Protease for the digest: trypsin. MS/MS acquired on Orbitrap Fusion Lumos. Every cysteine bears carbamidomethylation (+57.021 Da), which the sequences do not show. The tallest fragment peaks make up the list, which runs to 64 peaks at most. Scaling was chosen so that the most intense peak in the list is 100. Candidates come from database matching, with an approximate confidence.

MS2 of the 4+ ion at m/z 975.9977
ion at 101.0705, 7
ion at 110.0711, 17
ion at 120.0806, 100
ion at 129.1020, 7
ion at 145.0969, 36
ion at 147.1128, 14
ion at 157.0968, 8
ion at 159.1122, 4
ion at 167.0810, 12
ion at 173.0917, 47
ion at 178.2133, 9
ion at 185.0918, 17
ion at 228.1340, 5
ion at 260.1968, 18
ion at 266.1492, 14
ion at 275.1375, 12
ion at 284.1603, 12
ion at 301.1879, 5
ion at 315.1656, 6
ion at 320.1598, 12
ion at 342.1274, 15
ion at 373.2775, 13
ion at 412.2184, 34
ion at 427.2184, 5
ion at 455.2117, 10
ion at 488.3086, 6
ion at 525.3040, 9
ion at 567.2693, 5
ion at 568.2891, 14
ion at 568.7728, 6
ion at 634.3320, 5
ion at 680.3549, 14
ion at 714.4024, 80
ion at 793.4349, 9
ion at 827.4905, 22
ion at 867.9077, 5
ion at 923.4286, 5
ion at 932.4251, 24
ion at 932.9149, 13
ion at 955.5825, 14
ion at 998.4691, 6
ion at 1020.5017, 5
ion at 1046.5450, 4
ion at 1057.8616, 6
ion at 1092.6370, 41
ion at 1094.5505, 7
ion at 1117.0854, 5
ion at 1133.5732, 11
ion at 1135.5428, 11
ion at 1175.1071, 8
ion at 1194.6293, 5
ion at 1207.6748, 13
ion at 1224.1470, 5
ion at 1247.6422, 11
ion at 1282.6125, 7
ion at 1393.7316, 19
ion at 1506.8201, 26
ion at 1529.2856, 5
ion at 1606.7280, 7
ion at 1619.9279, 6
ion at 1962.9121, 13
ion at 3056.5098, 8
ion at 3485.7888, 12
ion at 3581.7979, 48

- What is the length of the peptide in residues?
  The peptide has 34 residues.

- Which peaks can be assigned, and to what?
  imm F = 120.0806, y6 = 714.4024, y31 = 3581.7979, b2 = 173.0917, y9 = 1092.6370, a2 = 145.0969, int. PSVQ = 412.2184, y12 = 1506.8201, y7 = 827.4905, y11 = 1393.7316, y2 = 260.1968, int. PS = 185.0918, imm H = 110.0711, int. PED = 342.1274, y1 = 147.1128, y8 = 955.5825, int. PSV-18 = 266.1492, y3 = 373.2775, y10 = 1207.6748, int. PSV = 284.1603, b3 = 320.1598, int. PS-18 = 167.0810, int. IPED = 455.2117, int. PSVQI = 525.3040, b27-18 = 3056.5098, int. PS-28 = 157.0968, y1-18 = 129.1020, imm Q = 101.0705, y4 = 488.3086, y13 = 1619.9279, int. SVQ = 315.1656, int. VQ = 228.1340, y19(2+) = 1117.0854, int. WDHK = 567.2693, y31(3+) = 1194.6293, y21(2+) = 1224.1470, y26(2+) = 1529.2856

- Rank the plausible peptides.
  {"TAFPSVQINTEEHVDAADQEVILWDHKIPEDILK": "99%"}